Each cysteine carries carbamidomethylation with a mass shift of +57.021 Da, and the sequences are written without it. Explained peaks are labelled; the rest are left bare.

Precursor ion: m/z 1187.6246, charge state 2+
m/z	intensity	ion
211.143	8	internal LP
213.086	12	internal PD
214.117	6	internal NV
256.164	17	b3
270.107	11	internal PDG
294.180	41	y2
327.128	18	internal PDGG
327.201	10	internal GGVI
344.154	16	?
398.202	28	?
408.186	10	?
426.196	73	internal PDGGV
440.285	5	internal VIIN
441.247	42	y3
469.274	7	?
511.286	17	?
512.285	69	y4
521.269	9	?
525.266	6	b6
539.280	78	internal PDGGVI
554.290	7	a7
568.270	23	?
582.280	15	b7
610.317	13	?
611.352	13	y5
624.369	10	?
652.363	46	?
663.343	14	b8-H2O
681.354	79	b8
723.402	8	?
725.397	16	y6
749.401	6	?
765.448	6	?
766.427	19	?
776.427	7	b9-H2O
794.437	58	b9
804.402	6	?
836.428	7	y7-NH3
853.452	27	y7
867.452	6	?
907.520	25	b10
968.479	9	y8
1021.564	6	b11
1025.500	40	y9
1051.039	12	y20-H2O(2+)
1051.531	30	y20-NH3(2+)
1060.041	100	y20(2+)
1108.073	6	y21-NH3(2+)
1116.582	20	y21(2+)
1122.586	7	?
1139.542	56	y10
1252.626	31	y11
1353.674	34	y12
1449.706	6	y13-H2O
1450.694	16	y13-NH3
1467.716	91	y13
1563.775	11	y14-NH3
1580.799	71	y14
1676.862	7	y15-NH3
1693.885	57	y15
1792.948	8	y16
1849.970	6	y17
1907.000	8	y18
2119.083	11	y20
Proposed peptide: AALPDGGVIINTLNGDQNVAFFK - high
Formula: C107H168N28O33; Error: +0.8 ppm; Backbone bonds with an ion: 19 of 22; Neutral mass: 2373.235 Da; Residues the ladder does not order: P4-D5, F22-K23

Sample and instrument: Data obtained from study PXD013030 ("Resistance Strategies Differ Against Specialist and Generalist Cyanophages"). The sample: organism: Synechococcus; treatment: cyanophage infection. The proteins had been digested by trypsin. Fragmentation by HCD; spectra measured on Q Exactive.